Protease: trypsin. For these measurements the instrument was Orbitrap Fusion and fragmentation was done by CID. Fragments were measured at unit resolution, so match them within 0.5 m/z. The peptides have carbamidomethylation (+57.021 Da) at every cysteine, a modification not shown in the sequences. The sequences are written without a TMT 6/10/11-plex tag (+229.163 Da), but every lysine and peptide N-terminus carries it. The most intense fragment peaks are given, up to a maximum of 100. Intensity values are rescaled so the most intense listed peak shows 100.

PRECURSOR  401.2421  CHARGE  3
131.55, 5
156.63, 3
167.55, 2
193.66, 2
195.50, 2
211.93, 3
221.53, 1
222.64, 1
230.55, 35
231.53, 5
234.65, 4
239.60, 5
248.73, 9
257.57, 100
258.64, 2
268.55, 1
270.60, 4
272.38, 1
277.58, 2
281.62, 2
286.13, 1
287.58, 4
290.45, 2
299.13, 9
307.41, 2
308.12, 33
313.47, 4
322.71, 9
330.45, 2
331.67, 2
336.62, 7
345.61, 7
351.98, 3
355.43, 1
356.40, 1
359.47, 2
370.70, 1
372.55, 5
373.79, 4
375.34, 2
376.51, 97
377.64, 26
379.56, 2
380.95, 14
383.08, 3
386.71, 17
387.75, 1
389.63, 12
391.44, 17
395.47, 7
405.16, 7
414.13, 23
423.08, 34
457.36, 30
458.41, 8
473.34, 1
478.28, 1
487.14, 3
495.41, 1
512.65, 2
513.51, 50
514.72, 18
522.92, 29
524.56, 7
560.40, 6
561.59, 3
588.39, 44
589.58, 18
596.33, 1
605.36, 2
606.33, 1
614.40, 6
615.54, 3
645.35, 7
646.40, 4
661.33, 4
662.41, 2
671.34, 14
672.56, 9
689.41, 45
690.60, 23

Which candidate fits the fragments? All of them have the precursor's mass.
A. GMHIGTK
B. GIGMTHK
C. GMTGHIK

B fits best.

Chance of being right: 95%
Peak assignments: 376.51 [y1], 513.51 [y2], 689.41 [b5], 588.39 [b4], 457.36 [b3], 377.64 [y1 iso1], 414.13 [b6++], 690.60 [b5 iso1], 589.58 [b4 iso1], 614.40 [y3], 615.54 [y3 iso1]